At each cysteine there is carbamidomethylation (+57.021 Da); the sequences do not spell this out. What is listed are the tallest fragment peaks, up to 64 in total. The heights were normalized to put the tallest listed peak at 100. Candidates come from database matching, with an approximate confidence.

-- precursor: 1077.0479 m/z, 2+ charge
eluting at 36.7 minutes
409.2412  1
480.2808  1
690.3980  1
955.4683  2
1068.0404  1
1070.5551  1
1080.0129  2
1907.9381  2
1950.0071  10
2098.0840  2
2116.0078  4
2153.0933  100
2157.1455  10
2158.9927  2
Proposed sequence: LKGQGEAAAEASQAVFDAYVK (60%)
Measured neutral mass: 2152.081 Da
Ions assigned: y3+ at 409.2412, y4+ at 480.2808, b10+ at 955.4683, precursor-H2O++ at 1068.0404, b19+ at 1907.9381, precursor+ at 2153.0933

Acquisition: Source organism: Caulobacter vibrioides NA1000. Sample details: strain: NA1000; material: whole cells. The proteins had been digested by trypsin. The instrument used was timsTOF Pro.